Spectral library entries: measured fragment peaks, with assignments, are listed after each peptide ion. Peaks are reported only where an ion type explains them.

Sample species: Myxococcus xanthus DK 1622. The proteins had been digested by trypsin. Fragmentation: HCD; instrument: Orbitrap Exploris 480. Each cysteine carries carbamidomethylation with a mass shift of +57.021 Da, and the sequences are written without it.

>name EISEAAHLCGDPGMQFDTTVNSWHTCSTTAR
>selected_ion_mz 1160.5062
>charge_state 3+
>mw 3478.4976
M/Z	RelativeIntensity %	ion
347.202	6.3	y(3)
414.182	6.7	internal PGMQ
467.214	18.4	y(8)++
530.246	8.5	b(5)
535.284	8.2	y(5)
560.258	6.0	y(9)++
601.279	7.5	b(6)
603.770	5.4	y(10)++
604.271	6.1	y(10)++ iso1
660.794	13.7	y(11)++
676.274	4.9	internal PGMQFD
695.306	16.6	y(6)
710.336	11.8	y(12)++
738.347	29.3	b(7)
796.364	40.1	y(7)
798.841	4.7	b(15)++
811.372	14.1	y(14)++
811.871	20.6	y(14)++ iso1
851.429	26.7	b(8)
872.381	5.5	b(16)++
933.425	36.1	y(8)
942.412	8.0	y(16)++
942.920	10.1	y(16)++ iso1
1011.459	12.4	b(9)
1022.442	10.8	b(19)-NH3++
1068.472	5.8	b(10)
1071.981	5.4	y(18)++
1119.493	17.9	y(9)
1140.517	15.5	y(20)-NH3++
1149.004	39.6	y(20)++
1154.840	100.0	precursor-NH3+++
1165.497	15.8	b(11)-H2O
1183.507	85.1	b(11)
1206.550	16.6	y(10)
1320.575	37.1	y(11)
1321.584	41.1	y(11) iso1
1419.643	13.8	y(12)
1440.628	23.4	a(14)
1468.625	12.3	b(14)
1520.706	10.5	y(13)
1521.702	11.8	y(13) iso1
1596.690	5.3	b(15)
1621.742	8.5	y(14)
1736.767	8.5	y(15)
1858.765	5.6	b(17)
1883.834	4.9	y(16)
1884.842	6.4	y(16) iso1
Match probability: 0.98

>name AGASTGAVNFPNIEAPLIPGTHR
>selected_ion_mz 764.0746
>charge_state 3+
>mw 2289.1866
M/Z	RelativeIntensity %	ion
269.124	3.5	b(4)-H2O
282.181	4.2	internal APL
284.154	13.4	y(5)++
287.136	4.8	b(4)
324.229	7.1	internal PLI
340.695	2.4	y(6)++
370.171	4.9	b(5)-H2O
388.182	2.9	b(5)
395.265	2.2	internal APLI
427.192	2.6	b(6)-H2O
445.764	18.0	y(8)++
454.229	9.9	internal PNIE
470.246	5.0	y(4)
498.230	3.9	b(7)-H2O
516.241	6.1	b(7)
525.266	7.2	internal PNIEA
550.271	2.8	y(5)-NH3
567.300	100.0	y(5)
597.300	3.6	b(8)-H2O
615.311	6.8	b(8)
680.384	13.0	y(6)
707.893	15.3	y(13)++
712.333	2.8	b(9)-NH3
729.357	5.0	b(9)
781.428	4.4	y(14)++
793.468	8.0	y(7)
838.451	2.8	y(15)++
858.414	4.8	b(10)-H2O
876.423	15.0	b(10)
890.521	87.2	y(8)
952.016	4.3	y(18)++
961.558	25.5	y(9)
1002.527	4.2	y(19)++
1070.495	3.0	b(12)-NH3
1072.558	2.6	y(21)-H2O++
1087.516	15.1	b(12)
1090.603	21.0	y(10)
1200.598	3.8	b(13)
1203.686	3.3	y(11)
1317.722	2.2	y(12)
1318.733	2.2	y(12) iso1
1329.650	3.3	b(14)
1400.674	6.1	b(15)
1414.784	12.3	y(13)
Match probability: 0.90

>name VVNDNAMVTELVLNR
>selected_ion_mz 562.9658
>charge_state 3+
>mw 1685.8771
M/Z	RelativeIntensity %	ion
251.161	3.1	y(4)++
272.135	9.9	y(2)-NH3
289.162	26.1	y(2)
344.121	7.6	internal NDN
344.184	4.7	internal TEL
385.221	4.5	y(3)-NH3
402.246	89.5	y(3)
415.158	17.8	internal NDNA
484.286	3.2	y(4)-NH3
501.315	100.0	y(4)
542.257	6.8	b(5)
596.270	16.8	b(6)-NH3
613.294	37.2	b(6)
614.401	83.3	y(5)
725.435	5.1	y(6)-H2O
727.308	26.3	b(7)-NH3
743.442	48.5	y(6)
843.399	9.8	b(8)
844.490	85.2	y(7)
925.544	6.9	y(8)-H2O
926.441	4.7	b(9)-H2O
943.557	30.8	y(8)
1055.487	4.7	b(10)-H2O
1073.498	7.8	b(10)
1074.593	7.8	y(9)
1145.639	3.7	y(10)
1259.675	3.4	y(11)
Match probability: 0.99

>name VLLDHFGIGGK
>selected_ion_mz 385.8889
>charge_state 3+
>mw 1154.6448
M/Z	RelativeIntensity %	ion
261.156	52.8	y(3)
342.160	25.8	internal HFG
358.198	92.7	y(7)++
366.178	29.4	internal LDH
415.708	96.9	y(8)++
431.265	44.2	y(5)
463.251	32.5	y(9)-H2O++
472.254	100.0	y(9)++
528.797	85.1	y(10)++
578.325	68.9	b(5)
715.400	33.5	y(7)
830.420	62.1	y(8)
Match probability: 0.99